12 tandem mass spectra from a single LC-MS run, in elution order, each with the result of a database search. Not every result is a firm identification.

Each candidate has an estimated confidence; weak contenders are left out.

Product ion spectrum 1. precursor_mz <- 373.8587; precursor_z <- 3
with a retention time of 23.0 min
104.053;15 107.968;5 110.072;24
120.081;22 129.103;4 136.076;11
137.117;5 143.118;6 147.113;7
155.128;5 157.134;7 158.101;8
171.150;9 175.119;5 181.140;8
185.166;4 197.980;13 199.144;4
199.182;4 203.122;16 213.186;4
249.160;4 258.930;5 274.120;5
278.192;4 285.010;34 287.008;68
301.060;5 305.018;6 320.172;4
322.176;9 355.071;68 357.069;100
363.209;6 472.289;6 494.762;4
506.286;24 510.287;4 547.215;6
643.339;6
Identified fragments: y1 +R[Label:13C(6)] 181.14, y2 +P 278.19, y4 +PM 506.29, y5 +H 643.34, y5++ 322.18, y8++ +VVM[Oxidation] 494.76, a2 203.12, Imm-M 104.05, Imm-H 110.07
Rank 1: MVVM[Oxidation]HPMPR[Label:13C(6)] - tentative
Measured neutral mass: 1118.554 Da

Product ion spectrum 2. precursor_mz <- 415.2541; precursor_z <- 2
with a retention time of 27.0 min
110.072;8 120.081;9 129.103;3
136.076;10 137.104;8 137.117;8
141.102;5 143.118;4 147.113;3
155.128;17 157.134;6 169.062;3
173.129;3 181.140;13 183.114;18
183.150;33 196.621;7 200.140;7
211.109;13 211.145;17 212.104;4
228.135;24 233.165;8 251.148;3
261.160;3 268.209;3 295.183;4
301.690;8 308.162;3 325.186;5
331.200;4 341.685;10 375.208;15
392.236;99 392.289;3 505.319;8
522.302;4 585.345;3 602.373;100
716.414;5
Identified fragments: y1 +R[Label:13C(6)] 181.14, y3 +GG 295.18, y4 +P 392.24, y4++ 196.62, y5 +L 505.32, y6 +P 602.37, y6++ 301.69, y7 +N 716.41, b2 +IN 228.14, b3 +P 325.19, y4-NH3 375.21, y6-NH3 585.35, b2-NH3 211.11, b3-NH3 308.16, a2 200.14, int PL-CO 183.15, int PL 211.15, int NP 212.10
Rank 1: INPLPGGR[Label:13C(6)] - firm
Formula: C30[13C]6H62N12O10
Theoretical neutral mass: 828.4913 Da
Share of listed intensity explained: 72%
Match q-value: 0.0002
Protein match: Cell cycle and apoptosis regulator protein 2 (CCAR2, Q8N163)
Residues: 9-16
Protein's organism: Homo sapiens
Measured neutral mass: 828.494 Da

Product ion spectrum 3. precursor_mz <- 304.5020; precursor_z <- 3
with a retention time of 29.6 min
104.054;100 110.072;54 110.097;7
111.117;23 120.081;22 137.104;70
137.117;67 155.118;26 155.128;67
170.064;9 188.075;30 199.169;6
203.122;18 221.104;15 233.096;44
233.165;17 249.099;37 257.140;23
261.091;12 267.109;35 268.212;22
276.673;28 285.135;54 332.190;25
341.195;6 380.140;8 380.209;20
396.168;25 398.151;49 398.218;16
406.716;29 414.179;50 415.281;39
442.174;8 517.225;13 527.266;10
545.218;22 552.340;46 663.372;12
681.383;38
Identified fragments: y1 +K[Label:13C(6)15N(2)] 155.13, y2 +I 268.21, y3 +F 415.28, y4 +H 552.34, y4++ 276.67, y5 +E 681.38, y5++ 341.20, y6++ +M 406.72, y1-H2O 137.12, y5-H2O 663.37, y5-H2O++ 332.19, a2 203.12, int ME-CO 233.10, int EH-H2O 249.10, int HF-CO 257.14, int ME 261.09, int EH 267.11, int HF 285.14, int MEH-H2O 380.14, int EHF-H2O 396.17, int MEH 398.15, int HFI 398.22, int EHF 414.18, int EHFI 527.27, int MEHF 545.22, Imm-M 104.05, Imm-H 110.07, Imm-F 120.08
Rank 1: VMEHFIK[Label:13C(6)15N(2)] - firm
Formula: C36[13C]6H66N8[15N]2O10S
Theoretical neutral mass: 910.4826 Da
Share of listed intensity explained: 80%
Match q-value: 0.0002
Protein match: Endoplasmic reticulum chaperone BiP (HSPA5, P11021)
Residues: 262-268
Protein's organism: Homo sapiens
Measured neutral mass: 910.484 Da

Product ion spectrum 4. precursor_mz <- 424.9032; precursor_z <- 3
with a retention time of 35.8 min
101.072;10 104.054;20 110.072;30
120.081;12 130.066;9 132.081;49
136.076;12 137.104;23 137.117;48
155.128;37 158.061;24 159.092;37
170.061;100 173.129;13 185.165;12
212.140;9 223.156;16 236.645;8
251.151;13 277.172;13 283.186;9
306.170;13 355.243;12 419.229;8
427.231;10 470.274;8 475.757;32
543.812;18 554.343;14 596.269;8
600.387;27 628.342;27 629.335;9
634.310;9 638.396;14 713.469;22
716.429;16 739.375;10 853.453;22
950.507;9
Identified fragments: y1 +K[Label:13C(6)15N(2)] 155.13, y3 +SI 355.24, y4 +D 470.27, y6 +GT 628.34, y8 +PQ 853.45, y8++ 427.23, y9 +P 950.51, y9++ 475.76, y10++ +K[Label:13C(6)15N(2)] 543.81, y1-H2O 137.12, y7-NH3 739.38, b2-NH3 306.17, precursor-NH3+++ 419.23, int PPQGTD 596.27, Imm-Q 101.07, Imm-W 159.09
Rank 1: WK[Label:13C(6)15N(2)]PPQGTDSIK[Label:13C(6)15N(2)] - firm
Formula: C45[13C]12H89N11[15N]4O17
Theoretical neutral mass: 1271.6845 Da
Share of listed intensity explained: 39%
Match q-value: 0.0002
Protein match: Poly(U)-binding-splicing factor PUF60 (PUF60, Q9UHX1)
Residues: 33-43
Protein's organism: Homo sapiens
Measured neutral mass: 1271.688 Da

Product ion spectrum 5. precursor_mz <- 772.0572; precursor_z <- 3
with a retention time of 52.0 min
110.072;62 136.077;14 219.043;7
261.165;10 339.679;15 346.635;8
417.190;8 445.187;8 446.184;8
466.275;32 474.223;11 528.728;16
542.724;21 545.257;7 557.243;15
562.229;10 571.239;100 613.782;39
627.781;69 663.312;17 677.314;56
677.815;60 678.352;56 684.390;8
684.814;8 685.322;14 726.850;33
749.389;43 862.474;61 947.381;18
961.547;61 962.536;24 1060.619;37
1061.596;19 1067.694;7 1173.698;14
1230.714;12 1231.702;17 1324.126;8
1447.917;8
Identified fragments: y4 466.28, y6 +PD 678.35, y6++ 339.68, y7 +A 749.39, y8 +I 862.47, y9 +V 961.55, y10 +V 1060.62, y11 +L 1173.70, y12 +G 1230.71, y13++ +H 684.39, b4 445.19, b9 947.38, b10++ +H 542.72, b11++ +G 571.24, b12++ +L 627.78, b13++ +V 677.31, b14++ +V 726.85, y2-NH3 261.17, b11-H2O++ 562.23, a4 417.19, Imm-H 110.07, Imm-Y 136.08, b13++ 13C 677.82
Rank 1: SGYHQSASEHGLVVIAPDTSPR[Label:13C(6)] - good
Formula: C93[13C]6H154N30O34
Theoretical neutral mass: 2313.1445 Da
Share of listed intensity explained: 78%
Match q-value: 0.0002
Protein match: S-formylglutathione hydrolase (ESD, P10768)
Residues: 65-86
Protein's organism: Homo sapiens
Measured neutral mass: 2313.150 Da

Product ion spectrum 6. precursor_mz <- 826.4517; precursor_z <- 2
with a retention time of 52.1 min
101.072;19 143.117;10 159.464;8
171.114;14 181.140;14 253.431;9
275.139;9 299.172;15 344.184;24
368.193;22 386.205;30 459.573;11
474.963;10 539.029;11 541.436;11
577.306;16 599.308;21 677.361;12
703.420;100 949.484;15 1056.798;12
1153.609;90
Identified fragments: y1 +R[Label:13C(6)] 181.14, y6 703.42, y10 1153.61, y10++ 577.31, y12++ +SL 677.36, b2 +GL 171.11, b3 +Q 299.17, b4 +S 386.21, b9 949.48, b4-H2O 368.19, a2 143.12, Imm-Q 101.07
Rank 1: GLQSLPTHDPSPLQR[Label:13C(6)] - good
Formula: C65[13C]6H116N22O23
Theoretical neutral mass: 1650.8785 Da
Share of listed intensity explained: 74%
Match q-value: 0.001
Protein match: Receptor tyrosine-protein kinase erbB-2 (ERBB2, P04626)
Residues: 1097-1111
Protein's organism: Homo sapiens
Measured neutral mass: 1650.889 Da

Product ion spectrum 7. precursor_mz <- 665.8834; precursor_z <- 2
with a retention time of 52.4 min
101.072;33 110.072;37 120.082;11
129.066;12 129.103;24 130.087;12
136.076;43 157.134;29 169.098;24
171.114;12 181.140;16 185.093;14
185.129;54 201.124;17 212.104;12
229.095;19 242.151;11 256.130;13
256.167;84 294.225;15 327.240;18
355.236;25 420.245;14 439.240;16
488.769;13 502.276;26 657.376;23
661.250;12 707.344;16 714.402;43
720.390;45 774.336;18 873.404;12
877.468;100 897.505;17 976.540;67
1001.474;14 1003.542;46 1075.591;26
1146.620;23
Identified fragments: y1 +R[Label:13C(6)] 181.14, y2 +I 294.23, y5 +PHE 657.38, y6 +G 714.40, y7 +Y 877.47, y7++ 439.24, y8 +V 976.54, y8++ 488.77, y9 +V 1075.59, y10 +A 1146.62, b2 +AL 185.13, b3 +A 256.17, b4 +V 355.24, a2 157.13, a4 327.24, int AV 171.11, Imm-H 110.07, Imm-Y 136.08
Rank 1: ALAVVYGPHEIR[Label:13C(6)] - firm
Formula: C55[13C]6H97N17O16
Theoretical neutral mass: 1329.7500 Da
Share of listed intensity explained: 60%
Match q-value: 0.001
Protein match: Exosome complex component RRP41 (EXOSC4, Q9NPD3)
Residues: 48-59
Protein's organism: Homo sapiens
Measured neutral mass: 1329.752 Da

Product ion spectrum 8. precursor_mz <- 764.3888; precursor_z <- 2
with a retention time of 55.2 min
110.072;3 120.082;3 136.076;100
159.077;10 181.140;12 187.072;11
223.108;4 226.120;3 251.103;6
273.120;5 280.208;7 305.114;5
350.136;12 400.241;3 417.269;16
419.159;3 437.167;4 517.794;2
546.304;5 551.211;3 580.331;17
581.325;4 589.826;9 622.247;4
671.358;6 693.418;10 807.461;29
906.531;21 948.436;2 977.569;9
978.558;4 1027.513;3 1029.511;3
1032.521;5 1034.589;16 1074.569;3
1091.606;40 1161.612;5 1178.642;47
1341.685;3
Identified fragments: y1 +R[Label:13C(6)] 181.14, y2 +V 280.21, y3 +H 417.27, y4 +Y 580.33, y5 +L 693.42, y6 +N 807.46, y7 +V 906.53, y8 +A 977.57, y9 +G 1034.59, y9++ 517.79, y10 +G 1091.61, y10++ 546.30, y11 +S 1178.64, y11++ 589.83, y12 +Y 1341.69, y12++ 671.36, b2 +DA 187.07, b3 +Y 350.14, b4 +S 437.17, b6 +GG 551.21, b7 +A 622.25, b10 +VNL 948.44, y3-NH3 400.24, y10-NH3 1074.57, y11-NH3 1161.61, b4-H2O 419.16, a2 159.08, int YS-CO 223.11, int YS 251.10, int SGGA 273.12, Imm-H 110.07, Imm-Y 136.08
Rank 1: DAYSGGAVNLYHVR[Label:13C(6)] - firm
Formula: C61[13C]6H100N20O21
Theoretical neutral mass: 1526.7573 Da
Share of listed intensity explained: 93%
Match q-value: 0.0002
Protein match: Proteasome subunit beta type-5 (PSMB5, P28074)
Residues: 226-239
Protein's organism: Homo sapiens
Measured neutral mass: 1526.763 Da

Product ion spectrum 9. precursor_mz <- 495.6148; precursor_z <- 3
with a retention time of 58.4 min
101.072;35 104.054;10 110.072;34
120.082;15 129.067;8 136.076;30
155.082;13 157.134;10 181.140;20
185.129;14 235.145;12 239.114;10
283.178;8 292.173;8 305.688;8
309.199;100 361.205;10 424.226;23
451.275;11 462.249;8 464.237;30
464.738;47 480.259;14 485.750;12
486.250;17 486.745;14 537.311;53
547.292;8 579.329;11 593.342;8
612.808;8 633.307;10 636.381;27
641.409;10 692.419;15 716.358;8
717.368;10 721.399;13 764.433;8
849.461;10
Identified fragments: y1 +R[Label:13C(6)] 181.14, y2 +Q 309.20, y3 +D 424.23, y4 +L 537.31, y5 +V 636.38, y6 +Q 764.43, b4 480.26, b5 +L 593.34, b6 +Q 721.40, b6++ 361.21, b7 +Q 849.46, y2-NH3 292.17, b4-H2O 462.25, int HT 239.11, Imm-Q 101.07, Imm-H 110.07
Rank 1: LQHTLQQVLDQR[Label:13C(6)] - firm
Formula: C57[13C]6H107N21O20
Theoretical neutral mass: 1483.8203 Da
Share of listed intensity explained: 53%
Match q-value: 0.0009
Protein match: DNA fragmentation factor subunit alpha (DFFA, O00273)
Residues: 171-182
Protein's organism: Homo sapiens
Measured neutral mass: 1483.823 Da

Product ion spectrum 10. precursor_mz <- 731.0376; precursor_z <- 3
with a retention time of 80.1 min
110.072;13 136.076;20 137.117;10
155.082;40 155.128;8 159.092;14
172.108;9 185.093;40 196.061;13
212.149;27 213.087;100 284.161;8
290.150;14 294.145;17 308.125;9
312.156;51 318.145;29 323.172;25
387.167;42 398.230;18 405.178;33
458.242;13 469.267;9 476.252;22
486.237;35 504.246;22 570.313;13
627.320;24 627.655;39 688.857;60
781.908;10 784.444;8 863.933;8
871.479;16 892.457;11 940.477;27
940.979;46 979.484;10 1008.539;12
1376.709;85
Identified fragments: y1 +K[Label:13C(6)15N(2)] 155.13, y2 +G 212.15, y3 +W 398.23, y4 +A 469.27, y5 +T 570.31, y7 +TI 784.44, y8 +S 871.48, y9 +H 1008.54, y13 1376.71, y13++ 688.86, y15++ +SV 781.91, y18++ +PGY 940.48, y18+++ 627.32, b2 +DP 213.09, b3 +V 312.16, y1-H2O 137.12, b3-H2O 294.15, a2 185.09, a3 284.16, int PG 155.08, int GYS 308.13, int PGY 318.15, int PGYS 405.18, int PGYSV 504.25, Imm-H 110.07, Imm-Y 136.08, Imm-W 159.09, y18+++ 13C 627.66, y18++ 13C 940.98
Rank 1: DPVPGYSVPAAEHSTITAWGK[Label:13C(6)15N(2)] - firm
Formula: C93[13C]6H147N23[15N]2O31
Theoretical neutral mass: 2190.0837 Da
Share of listed intensity explained: 80%
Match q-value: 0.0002
Protein match: Nicotinamide phosphoribosyltransferase (NAMPT, P43490)
Residues: 235-255
Protein's organism: Homo sapiens
Measured neutral mass: 2190.091 Da

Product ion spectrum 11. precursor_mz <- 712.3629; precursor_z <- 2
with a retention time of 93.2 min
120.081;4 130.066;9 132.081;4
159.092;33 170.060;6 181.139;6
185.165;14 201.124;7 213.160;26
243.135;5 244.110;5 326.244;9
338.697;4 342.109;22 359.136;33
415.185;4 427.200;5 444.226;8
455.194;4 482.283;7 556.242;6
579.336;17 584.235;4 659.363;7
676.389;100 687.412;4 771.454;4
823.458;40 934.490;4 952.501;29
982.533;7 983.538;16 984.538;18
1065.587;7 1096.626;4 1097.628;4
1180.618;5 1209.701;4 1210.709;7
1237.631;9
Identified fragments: y1 +R[Label:13C(6)] 181.14, y4 +PFG 482.28, y5 +P 579.34, y6 +P 676.39, y6++ 338.70, y7 +F 823.46, y8 +E 952.50, y9 +I 1065.59, y10 +D 1180.62, y11 +G 1237.63, b2 +WG 244.11, b3 +D 359.14, y6-NH3 659.36, y8-H2O 934.49, int IE 243.14, int GDIE 415.19, Imm-F 120.08, Imm-W 159.09
Rank 1: WGDIEFPPPFGR[Label:13C(6)] - firm
Formula: C63[13C]6H92N16O17
Theoretical neutral mass: 1422.7028 Da
Share of listed intensity explained: 63%
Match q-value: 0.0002
Protein match: ATP-citrate synthase (ACLY, P53396)
Residues: 233-244
Protein's organism: Homo sapiens
Measured neutral mass: 1422.711 Da

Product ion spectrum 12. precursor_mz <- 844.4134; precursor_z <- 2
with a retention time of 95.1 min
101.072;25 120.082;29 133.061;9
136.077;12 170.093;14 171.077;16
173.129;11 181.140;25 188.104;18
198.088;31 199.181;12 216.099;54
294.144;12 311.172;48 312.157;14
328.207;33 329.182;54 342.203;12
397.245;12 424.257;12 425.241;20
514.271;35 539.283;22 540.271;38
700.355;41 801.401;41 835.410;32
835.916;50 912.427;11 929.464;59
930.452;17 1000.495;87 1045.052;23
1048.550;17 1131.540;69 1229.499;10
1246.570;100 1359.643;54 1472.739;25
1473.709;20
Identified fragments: y1 +R[Label:13C(6)] 181.14, y2 +F 328.21, y4 +GE 514.27, y5 +W 700.36, y6 +T 801.40, y7 +Q 929.46, y8 +A 1000.50, y9 +M 1131.54, y10 +D 1246.57, y11 +L 1359.64, y12 +L 1472.74, b2 +QS 216.10, b3 +L 329.18, y7-NH3 912.43, b2-H2O 198.09, b3-H2O 311.17, b3-NH3 312.16, b4-H2O 424.26, b4-NH3 425.24, b5-H2O 539.28, b5-NH3 540.27, a1 101.07, a2 188.10, precursor-H2O++ 835.41, precursor-NH3++ 835.92, int LLD 342.20, Imm-F 120.08
Rank 1: QSLLDMAQTWGEFR[Label:13C(6)] - firm
Formula: C68[13C]6H112N20O23S
Theoretical neutral mass: 1686.8131 Da
Share of listed intensity explained: 85%
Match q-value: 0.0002
Protein match: Branched-chain-amino-acid aminotransferase, mitochondrial (BCAT2, O15382)
Residues: 299-312
Protein's organism: Homo sapiens
Measured neutral mass: 1686.812 Da

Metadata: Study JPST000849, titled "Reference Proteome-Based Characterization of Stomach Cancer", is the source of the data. The sample under study is from Homo sapiens. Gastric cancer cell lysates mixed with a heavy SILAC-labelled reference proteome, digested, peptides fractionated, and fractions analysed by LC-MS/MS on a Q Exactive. Recorded for this sample: strain: SNU-16; material: cells; health: stomach cancer; fraction: fraction 6. The sample was digested using trypsin. Measured on Q Exactive (HCD).